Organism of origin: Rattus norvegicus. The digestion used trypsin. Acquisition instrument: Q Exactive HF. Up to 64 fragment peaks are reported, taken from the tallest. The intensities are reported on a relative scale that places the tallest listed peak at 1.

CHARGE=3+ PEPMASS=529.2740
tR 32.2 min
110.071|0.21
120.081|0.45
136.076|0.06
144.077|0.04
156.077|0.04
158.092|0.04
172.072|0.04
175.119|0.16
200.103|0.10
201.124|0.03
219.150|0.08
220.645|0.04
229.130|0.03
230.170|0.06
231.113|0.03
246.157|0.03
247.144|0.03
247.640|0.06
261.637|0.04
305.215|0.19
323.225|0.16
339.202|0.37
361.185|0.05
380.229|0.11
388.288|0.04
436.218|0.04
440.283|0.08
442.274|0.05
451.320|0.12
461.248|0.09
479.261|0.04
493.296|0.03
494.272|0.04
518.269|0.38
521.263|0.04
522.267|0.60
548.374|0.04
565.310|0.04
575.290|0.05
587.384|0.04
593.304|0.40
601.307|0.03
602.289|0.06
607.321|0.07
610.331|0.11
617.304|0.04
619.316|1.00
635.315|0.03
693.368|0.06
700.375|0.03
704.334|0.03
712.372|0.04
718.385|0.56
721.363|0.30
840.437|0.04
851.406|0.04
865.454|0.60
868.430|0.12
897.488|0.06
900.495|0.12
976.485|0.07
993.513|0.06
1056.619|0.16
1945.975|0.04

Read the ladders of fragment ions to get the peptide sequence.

Precursor m/z = 529.2740, charge = 3+, neutral mass = 1584.800 Da.

y series read C-terminus first; origin at water plus a proton (19.018):
y1 175.119: +156.101 = R
y2 246.157: +71.038 = A
y4 461.248: +215.091 = tentatively N + T, or Q + S, order unknown
y5 518.269: +57.021 = G
y6 619.316: +101.047 = T
y7 718.385: +99.069 = V
y8 865.454: +147.069 = F
y9 993.513: +128.059 = Q
Subtracting the last y ion from MH+: 592.29 = tentatively C(+57.02) + Q, after taking off the terminal +304.21, order unknown

b ladder as read from the N-terminus, with a proton (1.007) as the base:
b2 522.267: +521.260 = tentatively C(+57.02) + G, after taking off the terminal +304.21, order unknown
b3 593.304: +71.037 = A
b4 721.363: +128.059 = Q
b5 868.430: +147.067 = F

Putting the steps together: [521.260]AQFVTG[215.091]AR. This is not a full sequence.

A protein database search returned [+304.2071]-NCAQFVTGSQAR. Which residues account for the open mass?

[+304.2071]-NC accounts for the 521.260 gap (calc. 521.259).
SQ accounts for the 215.091 gap (calc. 215.091).
Total: 1584.800 Da calculated, 1584.800 Da from the precursor.

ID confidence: 0.99
Identified fragments:
ion	m/z
imm F	120.081
y1-NH3	158.092
y1	175.119
internal AQ	200.103
internal VT	201.124
internal FV-CO	219.150
y2-NH3	229.130
y2	246.157
internal FV	247.144
whole tag	305.215
y4	461.248
a2	494.272
y5	518.269
b2	522.267
a3	565.310
b3-H2O	575.290
b3	593.304
y6-H2O	601.307
y6-NH3	602.289
y6	619.316
a4	693.368
y7-H2O	700.375
b4-NH3	704.334
y7	718.385
b4	721.363
a5	840.437
b5-NH3	851.406
y8	865.454
b5	868.430
y9-NH3	976.485
y9	993.513